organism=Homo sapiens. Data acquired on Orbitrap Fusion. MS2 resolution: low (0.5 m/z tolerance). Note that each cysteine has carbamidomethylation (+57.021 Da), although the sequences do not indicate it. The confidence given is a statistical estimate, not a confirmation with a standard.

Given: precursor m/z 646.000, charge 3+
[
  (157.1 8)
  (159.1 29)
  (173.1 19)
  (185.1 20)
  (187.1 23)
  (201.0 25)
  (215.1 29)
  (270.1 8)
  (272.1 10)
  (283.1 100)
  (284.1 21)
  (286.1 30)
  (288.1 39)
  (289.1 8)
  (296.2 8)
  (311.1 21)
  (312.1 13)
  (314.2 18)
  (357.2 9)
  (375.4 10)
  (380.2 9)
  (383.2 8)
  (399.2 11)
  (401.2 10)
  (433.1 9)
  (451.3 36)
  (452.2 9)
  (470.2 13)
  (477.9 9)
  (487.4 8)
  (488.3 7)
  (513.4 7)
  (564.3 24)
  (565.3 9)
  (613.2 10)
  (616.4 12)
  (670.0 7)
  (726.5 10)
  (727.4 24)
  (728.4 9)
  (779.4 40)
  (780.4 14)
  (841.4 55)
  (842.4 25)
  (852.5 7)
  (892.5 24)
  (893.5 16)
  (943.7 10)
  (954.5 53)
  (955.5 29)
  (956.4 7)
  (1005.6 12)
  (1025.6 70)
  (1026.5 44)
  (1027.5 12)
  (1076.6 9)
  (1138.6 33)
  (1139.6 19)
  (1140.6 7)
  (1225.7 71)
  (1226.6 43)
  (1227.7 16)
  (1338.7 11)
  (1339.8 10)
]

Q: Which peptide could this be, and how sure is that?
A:
1. FYSAEISLALNYLHER[Label:13C(6)15N(4)]	99%

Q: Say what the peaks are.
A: y1 at 185.1, a2 at 283.1, y2-H2O at 296.2, b2 at 311.1, y2 at 314.2, b3-H2O at 380.2, y3-H2O at 433.1, y3 at 451.3, y3 iso1 at 452.2, y7²⁺ at 477.9, y8²⁺ at 513.4, y4 at 564.3, y4 iso1 at 565.3, y10²⁺ at 613.2, y11²⁺ at 670.0, y5 at 727.4, y5 iso1 at 728.4, y6 at 841.4, y6 iso1 at 842.4, y7 at 954.5, y7 iso1 at 955.5, y8 at 1025.6, y8 iso1 at 1026.5, y9 at 1138.6, y9 iso1 at 1139.6, y10 at 1225.7, y10 iso1 at 1226.6, y11 at 1338.7, y11 iso1 at 1339.8

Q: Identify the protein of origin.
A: Protein kinase C iota type (PRKCI, P41743), residues 357 to 372.

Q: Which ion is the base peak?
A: Peak at m/z 283.1, assigned a2: the first 2 residues (FY), charge 1+, minus CO.

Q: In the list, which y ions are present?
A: y1, y2, y3, y4, y5, y6, y7, y8, y9, y10 and y11.